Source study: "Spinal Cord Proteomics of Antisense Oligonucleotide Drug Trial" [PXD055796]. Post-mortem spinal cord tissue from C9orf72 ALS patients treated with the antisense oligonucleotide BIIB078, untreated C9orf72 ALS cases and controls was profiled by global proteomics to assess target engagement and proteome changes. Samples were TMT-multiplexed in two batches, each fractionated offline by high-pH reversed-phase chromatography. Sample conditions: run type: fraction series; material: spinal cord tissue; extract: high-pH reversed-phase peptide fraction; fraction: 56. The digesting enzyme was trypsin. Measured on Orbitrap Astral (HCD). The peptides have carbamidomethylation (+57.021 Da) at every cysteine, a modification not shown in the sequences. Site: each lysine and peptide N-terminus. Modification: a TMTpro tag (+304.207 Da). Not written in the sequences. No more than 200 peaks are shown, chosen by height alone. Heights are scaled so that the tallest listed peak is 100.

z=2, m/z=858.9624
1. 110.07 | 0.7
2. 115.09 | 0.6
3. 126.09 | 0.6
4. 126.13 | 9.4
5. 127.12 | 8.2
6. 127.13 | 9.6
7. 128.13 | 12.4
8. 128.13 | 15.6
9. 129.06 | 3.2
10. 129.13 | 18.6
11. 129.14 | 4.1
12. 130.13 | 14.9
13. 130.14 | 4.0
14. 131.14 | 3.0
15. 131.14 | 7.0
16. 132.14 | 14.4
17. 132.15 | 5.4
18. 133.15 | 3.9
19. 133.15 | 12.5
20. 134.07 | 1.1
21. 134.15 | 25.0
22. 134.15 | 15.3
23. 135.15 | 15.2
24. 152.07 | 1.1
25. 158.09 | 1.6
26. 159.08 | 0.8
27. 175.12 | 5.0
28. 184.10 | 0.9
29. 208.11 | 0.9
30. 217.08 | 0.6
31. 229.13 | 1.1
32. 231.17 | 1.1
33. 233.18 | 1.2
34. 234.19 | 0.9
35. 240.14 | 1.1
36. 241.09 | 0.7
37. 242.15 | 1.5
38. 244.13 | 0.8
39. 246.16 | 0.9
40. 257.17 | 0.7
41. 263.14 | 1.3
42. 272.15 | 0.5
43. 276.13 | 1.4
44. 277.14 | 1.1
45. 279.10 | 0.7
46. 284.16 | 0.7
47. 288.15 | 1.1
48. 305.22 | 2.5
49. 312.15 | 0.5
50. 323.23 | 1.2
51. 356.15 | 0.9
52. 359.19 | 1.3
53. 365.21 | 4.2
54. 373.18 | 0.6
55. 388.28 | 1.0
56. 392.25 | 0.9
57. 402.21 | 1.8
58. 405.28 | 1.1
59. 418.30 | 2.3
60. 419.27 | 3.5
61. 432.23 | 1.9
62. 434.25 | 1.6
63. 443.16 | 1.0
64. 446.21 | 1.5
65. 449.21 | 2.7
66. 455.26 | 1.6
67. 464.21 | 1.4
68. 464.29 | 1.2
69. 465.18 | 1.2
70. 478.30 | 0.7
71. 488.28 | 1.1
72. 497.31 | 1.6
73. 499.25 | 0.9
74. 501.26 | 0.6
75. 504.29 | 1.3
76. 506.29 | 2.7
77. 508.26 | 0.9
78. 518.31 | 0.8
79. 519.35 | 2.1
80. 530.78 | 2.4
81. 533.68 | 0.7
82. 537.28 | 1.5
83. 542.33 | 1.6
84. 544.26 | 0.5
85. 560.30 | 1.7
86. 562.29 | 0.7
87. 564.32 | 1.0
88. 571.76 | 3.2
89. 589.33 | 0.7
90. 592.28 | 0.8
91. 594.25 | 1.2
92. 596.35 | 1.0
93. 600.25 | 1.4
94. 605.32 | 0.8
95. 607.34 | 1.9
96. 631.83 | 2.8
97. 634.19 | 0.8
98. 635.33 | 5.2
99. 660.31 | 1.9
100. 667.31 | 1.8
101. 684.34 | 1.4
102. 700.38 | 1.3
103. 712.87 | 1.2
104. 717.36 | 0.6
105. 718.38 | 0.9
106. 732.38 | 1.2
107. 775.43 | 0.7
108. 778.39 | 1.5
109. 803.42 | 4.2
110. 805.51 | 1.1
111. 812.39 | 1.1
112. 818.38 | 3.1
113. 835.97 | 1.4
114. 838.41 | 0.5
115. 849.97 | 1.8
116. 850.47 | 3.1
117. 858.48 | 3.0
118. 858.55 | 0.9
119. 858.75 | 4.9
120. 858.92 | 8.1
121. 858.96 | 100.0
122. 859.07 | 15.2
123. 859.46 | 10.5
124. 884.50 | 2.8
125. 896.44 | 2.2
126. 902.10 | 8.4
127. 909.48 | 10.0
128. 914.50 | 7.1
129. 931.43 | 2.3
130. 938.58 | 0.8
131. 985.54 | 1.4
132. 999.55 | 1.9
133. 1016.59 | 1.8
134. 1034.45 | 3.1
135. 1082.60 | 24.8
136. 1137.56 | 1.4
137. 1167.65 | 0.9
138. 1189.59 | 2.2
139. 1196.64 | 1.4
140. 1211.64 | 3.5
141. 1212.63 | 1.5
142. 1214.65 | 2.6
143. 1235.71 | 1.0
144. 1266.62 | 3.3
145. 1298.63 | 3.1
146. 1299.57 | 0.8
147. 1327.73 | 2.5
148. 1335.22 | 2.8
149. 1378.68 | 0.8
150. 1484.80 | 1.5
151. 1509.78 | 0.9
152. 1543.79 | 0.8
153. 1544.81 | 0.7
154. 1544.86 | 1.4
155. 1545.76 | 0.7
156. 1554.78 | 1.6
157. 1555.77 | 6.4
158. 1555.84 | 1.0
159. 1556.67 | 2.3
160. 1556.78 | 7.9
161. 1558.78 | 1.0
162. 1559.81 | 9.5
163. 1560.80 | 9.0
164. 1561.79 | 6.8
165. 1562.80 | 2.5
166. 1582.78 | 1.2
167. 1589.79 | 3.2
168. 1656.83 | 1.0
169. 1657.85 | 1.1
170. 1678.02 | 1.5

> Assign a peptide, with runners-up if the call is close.
NSEPAPVSQLQSR
Confidence in the match: firm

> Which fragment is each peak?
126.13 -> reporter, 127.12 -> reporter, 127.13 -> reporter, 128.13 -> reporter, 128.13 -> reporter, 129.13 -> reporter, 129.14 -> reporter, 130.13 -> reporter, 130.14 -> reporter, 131.14 -> reporter, 131.14 -> reporter, 132.14 -> reporter, 132.15 -> reporter, 133.15 -> reporter, 133.15 -> reporter, 134.15 -> reporter, 134.15 -> reporter, 135.15 -> reporter, 158.09 -> y1-NH3, 175.12 -> y1, 284.16 -> internal-PVS, 305.22 -> cleaved tag, 373.18 -> y3-NH3, 419.27 -> b1, 478.30 -> a2, 488.28 -> b2-H2O, 506.29 -> b2, 607.34 -> a3, 635.33 -> b3, 700.38 -> y6-H2O, 718.38 -> y6, 732.38 -> b4, 775.43 -> a5, 803.42 -> b5, 849.97 -> precursor-H2O^2, 850.47 -> precursor-H2O^2 iso1, 858.96 -> precursor^2, 859.46 -> precursor^2 iso1, 914.50 -> y8, 985.54 -> y9, 999.55 -> b7, 1082.60 -> y10, 1196.64 -> b9-H2O, 1211.64 -> y11, 1212.63 -> y11 iso1, 1214.65 -> b9, 1327.73 -> b10

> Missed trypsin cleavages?
Zero missed sites.

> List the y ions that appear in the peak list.
y1, y6, y8, y9, y10 and y11.

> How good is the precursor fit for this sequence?
m/z (calc) = 858.9636; error = -1.4 ppm.